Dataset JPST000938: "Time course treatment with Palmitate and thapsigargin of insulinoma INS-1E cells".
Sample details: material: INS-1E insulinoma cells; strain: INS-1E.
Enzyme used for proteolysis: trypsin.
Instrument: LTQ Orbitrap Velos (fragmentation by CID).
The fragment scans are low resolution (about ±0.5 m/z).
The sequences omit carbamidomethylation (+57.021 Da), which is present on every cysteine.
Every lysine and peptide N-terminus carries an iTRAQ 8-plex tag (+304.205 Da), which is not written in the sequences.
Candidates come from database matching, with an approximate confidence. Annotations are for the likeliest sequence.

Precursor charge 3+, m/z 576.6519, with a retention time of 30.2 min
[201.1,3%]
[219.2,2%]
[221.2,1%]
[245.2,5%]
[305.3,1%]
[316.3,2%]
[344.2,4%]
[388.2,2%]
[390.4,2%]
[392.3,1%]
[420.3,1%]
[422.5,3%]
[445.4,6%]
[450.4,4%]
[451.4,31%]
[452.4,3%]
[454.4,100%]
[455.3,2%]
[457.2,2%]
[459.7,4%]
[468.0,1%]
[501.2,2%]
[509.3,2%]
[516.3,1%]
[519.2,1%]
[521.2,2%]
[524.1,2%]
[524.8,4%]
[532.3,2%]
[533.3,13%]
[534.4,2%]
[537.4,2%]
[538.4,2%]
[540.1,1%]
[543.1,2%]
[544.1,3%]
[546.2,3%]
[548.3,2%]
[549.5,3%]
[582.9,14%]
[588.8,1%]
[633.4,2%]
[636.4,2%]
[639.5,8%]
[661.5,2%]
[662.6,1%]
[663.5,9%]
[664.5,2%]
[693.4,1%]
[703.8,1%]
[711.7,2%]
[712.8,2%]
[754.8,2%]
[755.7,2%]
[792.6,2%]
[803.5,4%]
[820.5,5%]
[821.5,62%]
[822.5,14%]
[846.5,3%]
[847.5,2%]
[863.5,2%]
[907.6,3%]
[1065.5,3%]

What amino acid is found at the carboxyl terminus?
Lysine, symbol K.

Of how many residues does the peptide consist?
10 residues in total.

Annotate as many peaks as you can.
- y5^2, 454.4
- b5, 821.5
- y1, 451.4
- b5+i, 822.5
- b8^2, 582.9
- b7^2, 533.3
- y3, 663.5
- b9^2, 639.5
- b6^2, 459.7
- b5-18, 803.5
- y5, 907.6
- y1+i, 452.4
- b7, 1065.5
- b2, 521.2
- y3+i, 664.5
- b3, 636.4

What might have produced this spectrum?
1. SEDGQPM[Oxidation]VLK - secure

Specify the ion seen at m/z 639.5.
m/z 639.5 = b9^2; the first 9 residues (SEDGQPMVL), charge 2+.

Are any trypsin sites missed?
It has none.

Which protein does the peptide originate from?
Lysine-specific demethylase (Kdm3b, A0A8I5ZXX2, Rattus norvegicus), residues 1476 to 1485.